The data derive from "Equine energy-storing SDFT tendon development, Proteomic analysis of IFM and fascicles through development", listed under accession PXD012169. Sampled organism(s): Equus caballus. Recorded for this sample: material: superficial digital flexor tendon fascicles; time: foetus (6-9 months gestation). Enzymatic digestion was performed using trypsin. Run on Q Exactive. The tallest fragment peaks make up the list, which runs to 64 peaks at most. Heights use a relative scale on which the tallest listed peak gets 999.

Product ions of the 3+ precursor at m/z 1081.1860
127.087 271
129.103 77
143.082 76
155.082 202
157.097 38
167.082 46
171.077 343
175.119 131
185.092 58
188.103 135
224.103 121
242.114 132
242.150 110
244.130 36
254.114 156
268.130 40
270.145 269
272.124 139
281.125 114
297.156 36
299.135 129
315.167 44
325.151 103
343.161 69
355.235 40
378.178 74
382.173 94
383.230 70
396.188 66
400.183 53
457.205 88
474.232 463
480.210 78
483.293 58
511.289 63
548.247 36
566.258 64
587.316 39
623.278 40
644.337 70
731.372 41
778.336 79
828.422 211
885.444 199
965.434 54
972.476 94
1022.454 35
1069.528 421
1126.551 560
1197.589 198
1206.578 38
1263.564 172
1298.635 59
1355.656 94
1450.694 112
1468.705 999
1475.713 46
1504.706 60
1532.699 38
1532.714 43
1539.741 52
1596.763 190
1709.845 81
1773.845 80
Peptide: GPSGPP(ox)GPDGNKGEP(ox)GVLGAP(ox)GTAGPSGPSGLP(ox)GER [likely, 75%]; alternatively other [unlikely, 25%]
What each peak is:
mz,ion
1468.705,y16
1126.551,y12
474.232,y4
1069.528,y11
171.077,int P(ox)G
127.087,a2
270.145,int P(ox)GV
828.422,y8
155.082,b2
885.444,y9
1197.589,y13
1596.763,y18
1263.564,b14
254.114,int P(ox)GT-H2O
272.124,int P(ox)GT
242.114,b3
175.119,y1
299.135,b4
224.103,b3-H2O
281.125,b4-H2O
1450.694,y16-H2O
242.150,int LGA
325.151,int GPP(ox)G
1355.656,y15
972.476,y10
457.205,y4-NH3
1709.845,y19
1773.845,b20
778.336,b9
480.210,int PP(ox)GPD
129.103,int GV-CO
143.082,int P(ox)G-CO
378.178,b5-H2O
644.337,y6
383.230,int P(ox)GVL
343.161,int AP(ox)GT
396.188,b5
566.258,b7
511.289,int P(ox)GVLGA
1504.706,a17
1298.635,y14
185.092,int PS
400.183,int P(ox)GTAG
1539.741,y17
167.082,int PS-H2O
315.167,int KGE
731.372,y7
623.278,b14-H2O++
268.130,int GPP(ox)
587.316,y5
1532.699,b17
157.097,int GV
548.247,b7-H2O
297.156,int KGE-H2O